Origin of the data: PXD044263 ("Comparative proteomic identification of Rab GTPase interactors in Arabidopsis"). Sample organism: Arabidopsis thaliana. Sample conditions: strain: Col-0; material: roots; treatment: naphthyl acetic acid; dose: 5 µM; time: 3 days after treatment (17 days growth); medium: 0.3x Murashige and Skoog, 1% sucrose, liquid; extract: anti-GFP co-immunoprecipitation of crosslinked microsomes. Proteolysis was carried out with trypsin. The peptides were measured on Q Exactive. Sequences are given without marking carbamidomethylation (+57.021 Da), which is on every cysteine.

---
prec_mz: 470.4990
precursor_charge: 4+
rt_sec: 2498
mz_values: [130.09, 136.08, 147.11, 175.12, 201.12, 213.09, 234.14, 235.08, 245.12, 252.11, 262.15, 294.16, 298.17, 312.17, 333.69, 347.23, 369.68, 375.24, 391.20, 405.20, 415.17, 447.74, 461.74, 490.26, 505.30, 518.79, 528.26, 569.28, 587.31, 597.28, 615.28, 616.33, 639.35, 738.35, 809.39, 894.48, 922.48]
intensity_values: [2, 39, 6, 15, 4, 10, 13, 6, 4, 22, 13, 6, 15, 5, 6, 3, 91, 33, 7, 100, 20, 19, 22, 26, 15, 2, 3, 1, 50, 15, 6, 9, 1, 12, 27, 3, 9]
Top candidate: LRESHDAILEQPDISR, probability 99%
Monoisotopic mass: 1877.9595 Da
Share of listed intensity explained: 67%
Observed mass: 1877.967 Da
Matched peaks: 175.12 y1, 201.12 IS internal, 213.09 PD internal, 245.12 y2-NH3, 262.15 y2, 294.16 y5^2+, 312.17 b5^2+, 369.68 b6^2+, 375.24 y3, 405.20 b7^2+, 461.74 b8^2+, 490.26 y4, 587.31 y5, 738.35 b6, 809.39 b7, 894.48 a8, 922.48 b8